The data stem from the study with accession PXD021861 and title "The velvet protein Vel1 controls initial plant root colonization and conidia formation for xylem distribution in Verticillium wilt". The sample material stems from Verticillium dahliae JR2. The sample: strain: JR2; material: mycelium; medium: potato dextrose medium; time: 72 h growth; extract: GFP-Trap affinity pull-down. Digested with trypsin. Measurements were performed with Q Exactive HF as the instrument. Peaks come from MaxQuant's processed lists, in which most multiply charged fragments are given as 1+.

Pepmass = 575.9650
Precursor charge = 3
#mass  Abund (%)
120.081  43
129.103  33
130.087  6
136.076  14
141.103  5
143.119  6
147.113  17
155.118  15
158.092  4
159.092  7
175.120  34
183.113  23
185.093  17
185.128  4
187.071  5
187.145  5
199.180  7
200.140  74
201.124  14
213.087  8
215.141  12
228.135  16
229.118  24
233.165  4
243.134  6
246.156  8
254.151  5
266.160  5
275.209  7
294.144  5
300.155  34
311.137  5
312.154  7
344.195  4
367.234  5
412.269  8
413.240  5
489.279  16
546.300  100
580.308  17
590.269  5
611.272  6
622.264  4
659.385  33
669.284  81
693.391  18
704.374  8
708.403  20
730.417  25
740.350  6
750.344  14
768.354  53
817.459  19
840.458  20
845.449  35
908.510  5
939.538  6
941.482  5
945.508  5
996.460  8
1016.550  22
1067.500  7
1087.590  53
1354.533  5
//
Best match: HSESIDVLDALGSNIR [confident, 99%]
Mods: none | Neutral mass: 1724.873 Da | Residues the ladder does not order: H1-D6, S13-I15
Annotation: 175.120 -> y1; 489.279 -> y4; 546.300 -> y5; 659.385 -> y6; 730.417 -> y7; 845.449 -> y8; 669.284 -> b6; 768.354 -> b7; 996.460 -> b9; 1067.500 -> b10; 158.092 -> y1-17; 750.344 -> b7-18; 300.155 -> LDA internal; 413.240 -> LDAL internal